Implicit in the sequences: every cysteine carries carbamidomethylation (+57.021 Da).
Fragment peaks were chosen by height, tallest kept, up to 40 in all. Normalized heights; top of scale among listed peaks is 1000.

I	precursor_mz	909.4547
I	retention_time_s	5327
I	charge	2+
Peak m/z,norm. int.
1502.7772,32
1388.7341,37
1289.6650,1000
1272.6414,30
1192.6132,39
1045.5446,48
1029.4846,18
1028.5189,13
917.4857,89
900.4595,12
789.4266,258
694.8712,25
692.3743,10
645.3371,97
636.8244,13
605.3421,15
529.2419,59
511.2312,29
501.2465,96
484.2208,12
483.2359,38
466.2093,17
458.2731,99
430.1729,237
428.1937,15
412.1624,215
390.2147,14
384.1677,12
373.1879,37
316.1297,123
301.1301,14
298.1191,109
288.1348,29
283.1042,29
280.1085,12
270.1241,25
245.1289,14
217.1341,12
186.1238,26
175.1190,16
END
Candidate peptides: {"EWNVPFQQPSFPSVR": "99%"}
Mods: none; Precursor mass error: +2.8 ppm; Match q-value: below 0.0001; Order not fixed by the main ion series: E1-W2, P12-V14
Identified fragments: 175.1190 y1, 458.2731 y4, 605.3421 y5, 692.3743 y6, 789.4266 y7, 917.4857 y8, 1045.5446 y9, 1192.6132 y10, 1289.6650 y11, 645.3371 y11(2+), 1388.7341 y12, 694.8712 y12(2+), 1502.7772 y13, 316.1297 b2, 430.1729 b3, 529.2419 b4, 1029.4846 b8, 1028.5189 y9-NH3, 1272.6414 y11-NH3, 636.8244 y11-NH3(2+), 298.1191 b2-H2O, 412.1624 b3-H2O, 511.2312 b4-H2O, 288.1348 a2, 501.2465 a4, 217.1341 PF-CO internal, 245.1289 PF internal, 301.1301 WN internal, 373.1879 PFQ internal

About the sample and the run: Sample: Cricetulus griseus. Sample details: strain: CHO-K1GS (non-antibody producing); material: cell pellet; medium: CD FortiCHO with 4 mM L-glutamine; treatment: cycloheximide before harvest; dose: 100 µg/ml for 5 min; time: 96 h (exponential phase). For digestion, trypsin was used. Which instrument and fragmentation? Orbitrap Eclipse and HCD.